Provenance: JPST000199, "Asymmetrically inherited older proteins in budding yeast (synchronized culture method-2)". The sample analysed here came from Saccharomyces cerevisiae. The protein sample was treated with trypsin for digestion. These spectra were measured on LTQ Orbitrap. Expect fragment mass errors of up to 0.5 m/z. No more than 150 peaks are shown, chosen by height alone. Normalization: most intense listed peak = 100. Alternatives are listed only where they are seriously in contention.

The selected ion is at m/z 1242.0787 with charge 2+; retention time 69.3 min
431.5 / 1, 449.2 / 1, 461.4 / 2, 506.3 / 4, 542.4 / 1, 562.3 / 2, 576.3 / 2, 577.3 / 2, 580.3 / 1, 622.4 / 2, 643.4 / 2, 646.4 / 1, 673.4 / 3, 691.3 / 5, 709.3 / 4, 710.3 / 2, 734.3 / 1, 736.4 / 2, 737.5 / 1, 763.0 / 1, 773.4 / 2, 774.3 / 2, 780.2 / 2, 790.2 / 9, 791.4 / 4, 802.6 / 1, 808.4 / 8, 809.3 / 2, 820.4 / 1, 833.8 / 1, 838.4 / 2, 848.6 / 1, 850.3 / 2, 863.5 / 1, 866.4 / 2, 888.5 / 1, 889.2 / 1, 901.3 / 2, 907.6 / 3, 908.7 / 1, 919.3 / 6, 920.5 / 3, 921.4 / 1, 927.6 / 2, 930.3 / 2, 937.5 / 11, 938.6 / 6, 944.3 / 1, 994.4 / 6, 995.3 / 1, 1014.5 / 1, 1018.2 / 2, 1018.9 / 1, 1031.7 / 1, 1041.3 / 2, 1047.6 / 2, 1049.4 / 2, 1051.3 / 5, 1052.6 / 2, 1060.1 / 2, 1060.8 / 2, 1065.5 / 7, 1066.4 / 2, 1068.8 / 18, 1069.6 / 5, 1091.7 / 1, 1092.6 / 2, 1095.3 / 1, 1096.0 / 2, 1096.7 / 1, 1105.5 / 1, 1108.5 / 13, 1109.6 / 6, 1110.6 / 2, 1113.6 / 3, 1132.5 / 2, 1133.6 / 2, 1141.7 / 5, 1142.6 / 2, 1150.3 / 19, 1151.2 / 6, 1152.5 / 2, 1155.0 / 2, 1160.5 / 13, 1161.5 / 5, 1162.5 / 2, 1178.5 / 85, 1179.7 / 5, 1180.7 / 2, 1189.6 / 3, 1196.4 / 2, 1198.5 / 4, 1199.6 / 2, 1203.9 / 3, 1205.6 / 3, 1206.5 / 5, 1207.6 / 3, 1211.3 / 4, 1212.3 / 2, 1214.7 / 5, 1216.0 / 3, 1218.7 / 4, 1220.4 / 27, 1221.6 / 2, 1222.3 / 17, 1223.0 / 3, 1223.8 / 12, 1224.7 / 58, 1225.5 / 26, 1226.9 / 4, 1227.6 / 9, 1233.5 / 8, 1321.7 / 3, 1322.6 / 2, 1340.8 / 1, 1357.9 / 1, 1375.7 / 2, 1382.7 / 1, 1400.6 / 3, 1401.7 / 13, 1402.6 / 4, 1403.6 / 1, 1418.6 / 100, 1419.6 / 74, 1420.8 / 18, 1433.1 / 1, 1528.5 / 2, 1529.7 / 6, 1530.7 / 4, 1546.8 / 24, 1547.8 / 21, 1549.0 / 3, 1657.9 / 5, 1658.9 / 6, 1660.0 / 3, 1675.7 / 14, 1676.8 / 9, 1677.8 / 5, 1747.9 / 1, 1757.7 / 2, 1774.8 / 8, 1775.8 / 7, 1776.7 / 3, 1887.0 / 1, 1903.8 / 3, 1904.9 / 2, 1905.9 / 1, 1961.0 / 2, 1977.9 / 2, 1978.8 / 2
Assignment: SPYTMEVEKPVNGGSGNTEMVTR
Chance of being right: 99%
Mods: none | Precursor mass error: -1.6 ppm | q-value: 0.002 | Source protein: Uncharacterized protein YML079W (YML079W, Q03629) | Organism: Saccharomyces cerevisiae | Residues the ladder does not order: S1-P2, G16-N17, T18-E19, M20-R23
Labelled peaks: 506.3 y4, 736.4 y6, 907.6 y8, 994.4 y9, 1051.3 y10, 1108.5 y11, 1222.3 y12, 1321.7 y13, 1418.6 y14, 1546.8 y15, 1675.7 y16, 1774.8 y17, 1903.8 y18, 1018.2 y19^2, 1068.8 y20^2, 1150.3 y21^2, 709.3 b6, 808.4 b7, 937.5 b8, 1065.5 b9, 1375.7 b12, 1977.9 b19, 1205.6 y12-NH3, 1400.6 y14-H2O, 1401.7 y14-NH3, 1529.7 y15-NH3, 1657.9 y16-H2O, 1658.9 y16-NH3, 691.3 b6-H2O, 790.2 b7-H2O, 919.3 b8-H2O, 710.3 b6 iso1, 809.3 b7 iso1, 908.7 y8 iso1, 920.5 b8-H2O iso1, 938.6 b8 iso1, 995.3 y9 iso1, 1066.4 b9 iso1, 1109.6 y11 iso1, 1322.6 y13 iso1, 1402.6 y14-NH3 iso1, 1419.6 y14 iso1, 1530.7 y15-NH3 iso1, 1547.8 y15 iso1, 1660.0 y16-NH3 iso1, 1676.8 y16 iso1, 1775.8 y17 iso1, 1904.9 y18 iso1, 1978.8 b19 iso1